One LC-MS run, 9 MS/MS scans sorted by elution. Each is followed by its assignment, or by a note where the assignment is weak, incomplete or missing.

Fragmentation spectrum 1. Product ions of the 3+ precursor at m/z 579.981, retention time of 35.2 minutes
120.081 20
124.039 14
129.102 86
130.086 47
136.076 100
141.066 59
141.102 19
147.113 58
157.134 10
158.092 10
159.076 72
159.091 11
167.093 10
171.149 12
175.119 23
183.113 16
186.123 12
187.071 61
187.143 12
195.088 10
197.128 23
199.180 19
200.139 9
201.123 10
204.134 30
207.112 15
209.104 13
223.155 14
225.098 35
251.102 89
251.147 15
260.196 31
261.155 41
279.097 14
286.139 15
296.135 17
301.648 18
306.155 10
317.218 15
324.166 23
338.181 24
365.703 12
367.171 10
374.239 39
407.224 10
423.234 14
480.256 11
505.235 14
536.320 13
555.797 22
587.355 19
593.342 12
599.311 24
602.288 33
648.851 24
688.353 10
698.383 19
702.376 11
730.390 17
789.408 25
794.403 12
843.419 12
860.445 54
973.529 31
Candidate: TGHALLHTLYQQ(deam)NLK 50%; TGHALLHTLYQ(deam)QNLK 35%; TGHALLHTLYQQN(deam)LK 10%
Fragment assignments, taking the likeliest candidate: 147.113: y1; 260.196: y2; 374.239: y3; 794.403: y6; 159.076: b2; 296.135: b3; 367.171: b4; 480.256: b5; 593.342: b6; 365.703: b7++; 129.102: y1-H2O; 130.086: y1-NH3; 141.066: b2-H2O; 407.224: b8-H2O++; 136.076: imm. Y

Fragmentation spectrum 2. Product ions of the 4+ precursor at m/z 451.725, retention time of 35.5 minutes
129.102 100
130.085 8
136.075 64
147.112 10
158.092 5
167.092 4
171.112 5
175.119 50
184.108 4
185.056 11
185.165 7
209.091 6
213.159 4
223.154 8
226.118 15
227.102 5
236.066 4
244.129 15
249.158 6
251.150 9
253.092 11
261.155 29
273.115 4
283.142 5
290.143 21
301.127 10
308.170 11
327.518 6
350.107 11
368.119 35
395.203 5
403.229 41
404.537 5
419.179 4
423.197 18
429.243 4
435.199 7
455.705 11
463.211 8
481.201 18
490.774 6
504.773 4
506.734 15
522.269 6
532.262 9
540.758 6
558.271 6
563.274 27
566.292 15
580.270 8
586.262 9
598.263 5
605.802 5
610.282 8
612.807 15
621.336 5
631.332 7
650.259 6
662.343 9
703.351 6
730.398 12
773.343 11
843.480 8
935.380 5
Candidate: DDHLVVLH(cam)DHYLDR 60%; DDHLVVLHD(cam)HYLDR 10%; DDHLVVLHDH(cam)YLDR 5%
Fragment assignments, taking the likeliest candidate: 175.119: y1; 290.143: y2; 403.229: y3; 566.292: y4; 703.351: y5; 506.734: y7++; 563.274: y8++; 612.807: y9++; 662.343: y10++; 368.119: b3; 481.201: b4; 580.270: b5; 158.092: y1-NH3; 350.107: b3-H2O; 185.165: internal LV-CO; 213.159: internal LV; 223.154: internal HL-CO; 251.150: internal HL; 253.092: internal DH; 301.127: internal HY; 308.170: internal LH(cam); 423.197: internal LH(cam)D; 522.269: internal VLH(cam)D; 136.075: imm. Y

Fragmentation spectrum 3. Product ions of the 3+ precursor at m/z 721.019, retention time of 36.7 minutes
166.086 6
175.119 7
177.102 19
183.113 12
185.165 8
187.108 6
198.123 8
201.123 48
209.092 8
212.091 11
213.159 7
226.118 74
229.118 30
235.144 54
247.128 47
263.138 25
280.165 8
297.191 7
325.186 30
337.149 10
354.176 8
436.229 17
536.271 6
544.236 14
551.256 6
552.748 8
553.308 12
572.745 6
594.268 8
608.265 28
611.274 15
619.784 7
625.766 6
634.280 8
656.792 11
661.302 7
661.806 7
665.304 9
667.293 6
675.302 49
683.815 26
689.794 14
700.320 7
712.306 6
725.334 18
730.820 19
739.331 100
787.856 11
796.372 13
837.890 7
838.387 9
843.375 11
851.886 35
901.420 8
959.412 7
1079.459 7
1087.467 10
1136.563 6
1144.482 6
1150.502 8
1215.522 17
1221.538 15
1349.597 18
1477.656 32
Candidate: VYAGNEH(cam)NHAAQQPQVLDI 35%; VYAGNEHNH(cam)AAQQPQVLDI 35%
Fragment assignments, taking the likeliest candidate: 247.128: y2; 263.138: b2; 634.280: b6; 1079.459: b9; 1150.502: b10; 1221.538: b11; 611.274: b11++; 1349.597: b12; 675.302: b12++; 1477.656: b13; 739.331: b13++; 787.856: b14++; 851.886: b15++; 901.420: b16++; 229.118: y2-H2O; 730.820: b13-NH3++; 843.375: b15-NH3++; 235.144: a2; 185.165: internal VL-CO; 198.123: internal QP-CO; 213.159: internal VL; 226.118: internal QP; 325.186: internal PQV; 354.176: internal QQP

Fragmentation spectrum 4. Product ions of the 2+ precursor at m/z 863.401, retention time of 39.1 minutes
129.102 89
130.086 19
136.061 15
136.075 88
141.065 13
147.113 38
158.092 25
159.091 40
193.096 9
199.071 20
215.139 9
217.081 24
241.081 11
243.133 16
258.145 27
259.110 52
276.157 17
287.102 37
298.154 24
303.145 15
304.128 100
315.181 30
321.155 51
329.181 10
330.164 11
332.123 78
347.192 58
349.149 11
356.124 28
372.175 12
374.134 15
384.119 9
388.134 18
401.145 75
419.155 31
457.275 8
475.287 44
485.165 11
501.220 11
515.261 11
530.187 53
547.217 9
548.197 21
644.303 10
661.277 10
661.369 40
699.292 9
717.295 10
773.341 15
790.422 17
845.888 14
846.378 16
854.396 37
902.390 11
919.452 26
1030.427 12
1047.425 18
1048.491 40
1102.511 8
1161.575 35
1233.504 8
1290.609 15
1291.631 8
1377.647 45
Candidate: none found

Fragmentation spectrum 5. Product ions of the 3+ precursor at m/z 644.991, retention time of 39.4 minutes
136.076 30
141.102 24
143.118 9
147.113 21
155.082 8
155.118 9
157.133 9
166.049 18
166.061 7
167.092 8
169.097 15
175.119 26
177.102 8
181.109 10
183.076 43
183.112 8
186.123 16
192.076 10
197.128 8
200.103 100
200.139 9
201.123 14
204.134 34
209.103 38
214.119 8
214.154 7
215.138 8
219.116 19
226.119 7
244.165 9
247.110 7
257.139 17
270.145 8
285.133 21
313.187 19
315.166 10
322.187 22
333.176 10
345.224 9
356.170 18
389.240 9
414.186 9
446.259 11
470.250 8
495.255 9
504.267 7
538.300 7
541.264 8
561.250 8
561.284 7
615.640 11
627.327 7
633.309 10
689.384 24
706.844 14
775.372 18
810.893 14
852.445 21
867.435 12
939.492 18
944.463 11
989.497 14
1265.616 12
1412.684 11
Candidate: AQIAHFFEHYKDLEK(cam) 65%; AQIAHFFEHYKDLE(cam)K 10%
Fragment assignments, taking the likeliest candidate: 204.134: y1; 333.176: y2; 167.092: y2++; 446.259: y3; 561.284: y4; 689.384: y5; 852.445: y6; 989.497: y7; 495.255: y7++; 1265.616: y9; 633.309: y9++; 1412.684: y10; 706.844: y10++; 775.372: y11++; 810.893: y12++; 867.435: y13++; 200.103: b2; 313.187: b3; 944.463: b8; 541.264: b9++; 186.123: y1-H2O; 315.166: y2-H2O; 183.076: b2-NH3; 181.109: internal AH-CO; 209.103: internal AH; 257.139: internal HF-CO; 285.133: internal HF; 322.187: internal IAH; 356.170: internal AHF; 136.076: imm. Y

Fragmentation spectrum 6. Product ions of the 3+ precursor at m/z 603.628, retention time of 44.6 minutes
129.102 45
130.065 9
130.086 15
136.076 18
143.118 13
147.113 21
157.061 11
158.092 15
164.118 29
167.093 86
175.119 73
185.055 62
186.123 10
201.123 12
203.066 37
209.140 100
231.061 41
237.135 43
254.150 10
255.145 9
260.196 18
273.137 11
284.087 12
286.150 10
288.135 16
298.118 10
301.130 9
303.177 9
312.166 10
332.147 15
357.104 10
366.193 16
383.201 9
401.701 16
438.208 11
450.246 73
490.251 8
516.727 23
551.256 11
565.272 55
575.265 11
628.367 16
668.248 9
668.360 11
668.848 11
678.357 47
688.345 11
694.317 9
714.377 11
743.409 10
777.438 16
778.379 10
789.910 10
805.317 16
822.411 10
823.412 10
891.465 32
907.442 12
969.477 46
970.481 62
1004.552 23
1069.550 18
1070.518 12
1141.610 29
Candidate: DDSGVH(cam)HLNVLDFQR 70%
Fragment assignments: 175.119: y1; 303.177: y2; 450.246: y3; 565.272: y4; 678.357: y5; 891.465: y7; 1004.552: y8; 1141.610: y9; 789.910: y13++; 231.061: b2; 805.317: b7; 516.727: b9++; 158.092: y1-NH3; 286.150: y2-NH3; 357.104: b4-H2O; 203.066: a2; 438.208: internal SGVH(cam)

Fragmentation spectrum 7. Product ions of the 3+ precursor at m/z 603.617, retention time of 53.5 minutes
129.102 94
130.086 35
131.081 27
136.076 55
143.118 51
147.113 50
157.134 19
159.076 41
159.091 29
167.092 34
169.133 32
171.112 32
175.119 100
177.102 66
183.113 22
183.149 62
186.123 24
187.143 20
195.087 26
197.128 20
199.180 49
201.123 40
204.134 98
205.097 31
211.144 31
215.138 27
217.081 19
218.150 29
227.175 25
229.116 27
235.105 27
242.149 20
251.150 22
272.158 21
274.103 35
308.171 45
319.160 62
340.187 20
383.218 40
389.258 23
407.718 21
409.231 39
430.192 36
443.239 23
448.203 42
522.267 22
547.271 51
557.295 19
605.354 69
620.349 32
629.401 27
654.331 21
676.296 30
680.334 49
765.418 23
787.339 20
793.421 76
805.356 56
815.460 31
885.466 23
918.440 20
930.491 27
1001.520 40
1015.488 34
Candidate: SDFAQM(ox)LDAH(cam)ANFLR 40%
Fragment assignments: 175.119: y1; 620.349: y5; 407.718: y6++; 885.466: y7; 443.239: y7++; 557.295: y9++

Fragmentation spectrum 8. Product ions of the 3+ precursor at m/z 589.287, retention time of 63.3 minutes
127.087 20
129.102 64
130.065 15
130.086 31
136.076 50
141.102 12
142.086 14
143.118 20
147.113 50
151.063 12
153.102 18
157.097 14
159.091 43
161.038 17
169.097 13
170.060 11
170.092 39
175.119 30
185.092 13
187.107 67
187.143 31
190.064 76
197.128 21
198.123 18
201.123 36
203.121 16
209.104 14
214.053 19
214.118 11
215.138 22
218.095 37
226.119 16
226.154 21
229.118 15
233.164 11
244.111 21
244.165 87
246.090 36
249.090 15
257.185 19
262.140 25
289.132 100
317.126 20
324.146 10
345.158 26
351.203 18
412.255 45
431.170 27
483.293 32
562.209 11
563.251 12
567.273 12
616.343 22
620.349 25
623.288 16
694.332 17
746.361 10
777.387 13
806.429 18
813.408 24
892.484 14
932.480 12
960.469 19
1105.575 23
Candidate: (cam)-C(cam)VNMVADLWHAPAPK 70%
Fragment assignments: 147.113: y1; 244.165: y2; 412.255: y4; 483.293: y5; 620.349: y6; 806.429: y7; 1105.575: y10; 317.126: b2; 431.170: b3; 562.209: b4; 129.102: y1-H2O; 130.086: y1-NH3; 226.154: y2-H2O; 190.064: a1; 289.132: a2; 345.158: internal VNM; 159.091: imm. W

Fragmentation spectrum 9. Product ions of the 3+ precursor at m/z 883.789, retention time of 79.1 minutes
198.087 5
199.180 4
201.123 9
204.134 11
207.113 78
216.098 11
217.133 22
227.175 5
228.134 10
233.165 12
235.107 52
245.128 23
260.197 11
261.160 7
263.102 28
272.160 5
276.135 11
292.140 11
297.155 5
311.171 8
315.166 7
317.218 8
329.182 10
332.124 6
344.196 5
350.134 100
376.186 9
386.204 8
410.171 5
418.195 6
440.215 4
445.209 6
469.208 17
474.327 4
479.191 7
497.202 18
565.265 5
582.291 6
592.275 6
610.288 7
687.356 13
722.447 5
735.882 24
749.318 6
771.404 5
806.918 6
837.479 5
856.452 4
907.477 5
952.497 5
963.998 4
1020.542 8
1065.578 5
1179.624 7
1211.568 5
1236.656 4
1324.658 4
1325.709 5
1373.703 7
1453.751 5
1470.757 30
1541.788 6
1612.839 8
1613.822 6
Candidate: SFDFILNTVAAPH(cam)NLDDFTTLLK 75%
Fragment assignments: 260.197: y2; 474.327: y4; 722.447: y6; 837.479: y7; 952.497: y8; 1065.578: y9; 1373.703: y11; 687.356: y11++; 1541.788: y13; 771.404: y13++; 1612.839: y14; 806.918: y14++; 856.452: y15++; 963.998: y17++; 1020.542: y18++; 235.107: b2; 350.134: b3; 497.202: b4; 610.288: b5; 332.124: b3-H2O; 479.191: b4-H2O; 592.275: b5-H2O; 207.113: a2; 469.208: a4; 582.291: a5; 198.087: internal NT-H2O; 199.180: internal IL-CO; 201.123: internal TV; 216.098: internal NT; 227.175: internal IL; 228.134: internal LN; 233.165: internal FI-CO; 261.160: internal FI; 263.102: internal FD; 272.160: internal TVA; 292.140: internal PH(cam); 297.155: internal NTV-H2O; 311.171: internal LNT-H2O; 315.166: internal NTV; 329.182: internal LNT; 376.186: internal DFI; 386.204: internal NTVA; 410.171: internal FDF; 749.318: internal PH(cam)NLDD

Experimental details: The origin of the sample is Escherichia coli. The protein sample was treated with trypsin for digestion. Fragment spectra were generated by HCD and measured on Q Exactive.